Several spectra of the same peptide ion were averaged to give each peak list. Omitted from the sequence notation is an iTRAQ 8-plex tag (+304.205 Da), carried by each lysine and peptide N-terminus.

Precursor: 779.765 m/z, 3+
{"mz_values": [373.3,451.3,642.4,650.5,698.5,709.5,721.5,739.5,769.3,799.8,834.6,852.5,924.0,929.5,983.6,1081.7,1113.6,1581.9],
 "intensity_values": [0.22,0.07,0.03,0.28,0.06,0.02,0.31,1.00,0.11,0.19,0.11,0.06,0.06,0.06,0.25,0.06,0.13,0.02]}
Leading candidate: GIFFTQDWVSLPGVLPVAS
How sure: 0.90
Molecular formula: C105[13C]7H169N24[15N]O29 | Theoretical neutral mass: 2336.2723 Da | Intensity explained: 79% | Source protein: Ribulose bisphosphate carboxylase large chain (rbcL, O03042) | Residues: 361-379 | Species: Arabidopsis thaliana
Explained peaks: {"373.3": "y(4)+", "642.4": "y(7)+", "650.5": "b(8)++", "721.5": "y(8)-H2O+", "739.5": "y(8)+", "769.3": "b(4)+", "799.8": "b(11)++", "834.6": "y(9)-H2O+", "1113.6": "b(7)+", "1581.9": "b(11)-NH3+"}

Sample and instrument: The sample comes from Arabidopsis thaliana. The data were collected using CID fragmentation. The fragment scans are low resolution (about ±0.5 m/z).